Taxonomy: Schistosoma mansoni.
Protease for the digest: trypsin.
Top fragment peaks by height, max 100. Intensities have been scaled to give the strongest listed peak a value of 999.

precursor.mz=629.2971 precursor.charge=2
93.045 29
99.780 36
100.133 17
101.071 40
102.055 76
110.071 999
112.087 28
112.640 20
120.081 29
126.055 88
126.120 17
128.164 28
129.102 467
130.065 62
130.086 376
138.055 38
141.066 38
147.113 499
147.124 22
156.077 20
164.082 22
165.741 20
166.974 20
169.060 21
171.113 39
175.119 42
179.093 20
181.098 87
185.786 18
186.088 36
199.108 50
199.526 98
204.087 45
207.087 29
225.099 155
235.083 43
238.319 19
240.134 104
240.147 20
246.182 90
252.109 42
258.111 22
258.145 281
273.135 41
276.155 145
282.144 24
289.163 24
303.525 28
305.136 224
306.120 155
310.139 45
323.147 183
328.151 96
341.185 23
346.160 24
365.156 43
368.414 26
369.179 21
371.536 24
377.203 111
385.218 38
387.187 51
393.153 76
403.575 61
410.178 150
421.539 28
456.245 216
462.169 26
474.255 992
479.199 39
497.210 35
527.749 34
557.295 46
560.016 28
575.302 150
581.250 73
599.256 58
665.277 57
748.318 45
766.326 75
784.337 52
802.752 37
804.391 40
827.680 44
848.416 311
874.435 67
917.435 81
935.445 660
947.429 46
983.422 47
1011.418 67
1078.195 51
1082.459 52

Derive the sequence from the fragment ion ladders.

For the precursor at m/z 629.2971 in charge state 2+, the neutral mass is 1256.580 Da.

y ions in order from the C-terminus, measured from water plus a proton (19.018):
y1 147.113: +128.095 = K
y2 276.155: +129.042 = E
y3 377.203: +101.048 = T
y4 474.255: +97.052 = P
y5 575.302: +101.047 = T
y7 848.416: +273.114 = maybe C(+57.02) + L/I, or S + W; order not shown
y8 935.445: +87.029 = S
Last y ion to MH+: 322.14 = residues left unassigned

b ions, from the N-terminus, starting at a proton (1.007):
b2 186.088: +185.081 = maybe A + N, or G + Q; order not shown
b3 323.147: +137.059 = H
b4 410.178: +87.031 = S
b5 497.210: +87.032 = S
b7 784.337: +287.127 = maybe M + R, or T + W; order not shown

From b 497.210, y 575.302 and the neutral mass: 186.08 = W

Partial sequence: [gap 185.081]HSSWTPTEK.

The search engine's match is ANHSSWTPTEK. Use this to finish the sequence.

185.081: AN, 185.080 by calculation
The whole peptide comes to 1256.579 Da, against 1256.580 measured.

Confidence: 99%
Assigned peaks:
102.06,Imm-E
110.07,Imm-H
129.10,y1-H2O
130.09,y1-NH3
147.11,y1
169.06,b2-NH3
171.11,internal-TP-CO
181.10,internal-TP-H2O
186.09,b2
199.11,internal-TP
207.09,internal-HS-H2O
225.10,internal-HS
252.11,internal-NH
258.15,y2-H2O
276.16,y2
305.14,b3-H2O
306.12,b3-NH3
310.14,internal-PTE-H2O
323.15,b3
328.15,internal-PTE
377.20,y3
393.15,b4-NH3
410.18,b4
456.25,y4-H2O
474.26,y4
479.20,b5-H2O
497.21,b5
527.75,y9-H2O^2
557.30,y5-H2O
575.30,y5
665.28,b6-H2O
766.33,b7-H2O
784.34,b7
848.42,y7
917.44,y8-H2O
935.45,y8